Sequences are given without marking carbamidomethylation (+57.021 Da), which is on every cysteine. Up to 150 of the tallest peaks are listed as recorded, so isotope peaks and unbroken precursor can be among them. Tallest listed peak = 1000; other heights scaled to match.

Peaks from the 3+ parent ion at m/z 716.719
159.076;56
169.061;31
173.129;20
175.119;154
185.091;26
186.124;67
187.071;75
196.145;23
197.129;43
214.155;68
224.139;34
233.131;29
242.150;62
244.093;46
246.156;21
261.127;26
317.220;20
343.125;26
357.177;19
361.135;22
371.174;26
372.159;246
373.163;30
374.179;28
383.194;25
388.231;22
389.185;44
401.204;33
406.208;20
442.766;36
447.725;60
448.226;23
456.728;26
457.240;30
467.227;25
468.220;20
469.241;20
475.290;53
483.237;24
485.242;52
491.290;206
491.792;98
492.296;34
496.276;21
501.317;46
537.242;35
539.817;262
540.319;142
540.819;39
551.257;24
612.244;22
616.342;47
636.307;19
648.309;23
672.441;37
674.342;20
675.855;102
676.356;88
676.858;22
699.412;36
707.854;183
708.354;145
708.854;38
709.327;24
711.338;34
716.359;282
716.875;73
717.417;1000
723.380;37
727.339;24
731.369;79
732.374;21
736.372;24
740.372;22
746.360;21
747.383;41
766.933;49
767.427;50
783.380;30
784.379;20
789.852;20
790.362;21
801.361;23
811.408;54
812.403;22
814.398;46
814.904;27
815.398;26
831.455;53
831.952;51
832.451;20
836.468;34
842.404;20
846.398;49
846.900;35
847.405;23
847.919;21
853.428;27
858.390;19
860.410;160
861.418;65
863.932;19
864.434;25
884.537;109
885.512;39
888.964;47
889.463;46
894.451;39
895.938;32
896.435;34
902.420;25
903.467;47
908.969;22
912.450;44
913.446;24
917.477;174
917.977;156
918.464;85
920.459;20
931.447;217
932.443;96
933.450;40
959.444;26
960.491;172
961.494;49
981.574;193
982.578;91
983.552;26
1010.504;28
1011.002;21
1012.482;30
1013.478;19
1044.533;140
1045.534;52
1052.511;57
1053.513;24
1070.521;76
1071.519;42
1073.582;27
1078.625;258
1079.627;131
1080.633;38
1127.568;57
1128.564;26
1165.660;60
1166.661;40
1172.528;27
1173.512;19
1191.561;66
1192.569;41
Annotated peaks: 159.08: b2, 175.12: y1, 357.18: TASP internal, 406.21: b11^2+, 442.77: y8^2+, 447.73: b12-18^2+, 448.23: b12-18^2+ isotope, 456.73: b12^2+, 491.29: y9^2+, 491.79: y9^2+ isotope, 492.30: y9^2+ 2nd isotope, 539.82: y10^2+, 540.32: y10^2+ isotope, 540.82: y10^2+ 2nd isotope, 672.44: y6, 740.37: b10, 811.41: b11, 894.45: b12-18, 912.45: b12, 913.45: b12 isotope, 981.57: y9, 982.58: y9 isotope, 1052.51: b14-18, 1053.51: b14-18 isotope, 1070.52: b14, 1071.52: b14 isotope, 1078.63: y10, 1079.63: y10 isotope, 1080.63: y10 2nd isotope, 1165.66: y11, 1166.66: y11 isotope
Proposed sequence: SAGKPAGGGGATASPPPDLLASIR
Estimated confidence: 90%
PTMs: none
Formula: C92H154N28O31
Theoretical neutral mass: 2147.1335 Da
Intensity explained: 26%
Bonds covered: 10 of 23
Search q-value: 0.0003
Protein match: WW domain-containing protein (Esi_0264_0022, D8LJS0)
Protein positions: 61-84
Taxon: Ectocarpus siliculosus
Stretches of unproven order: S1-A2, G3-G10, P17-D18, L19-I23
Likely also present: QLM[Oxidation]LAEDDLAAAR, 2+, precursor 716.86. Ions: 242.15: b2, 246.16: y2, 388.23: y4, 389.19: b3, 501.32: y5, 616.34: y6, 731.37: y7, 860.41: y8, 931.45: y9, 1044.53: y10, 1191.56: y11

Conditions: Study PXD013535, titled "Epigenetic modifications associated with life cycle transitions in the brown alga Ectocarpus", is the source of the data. Species sampled: Ectocarpus siliculosus. Sample details: strain: Ec32; material: histones from isolated nuclei; extract: acid-extracted histones, SDS-PAGE gel band, protease digest. Proteolytic enzyme: trypsin. Run on Q Exactive HF-X, fragmented with HCD.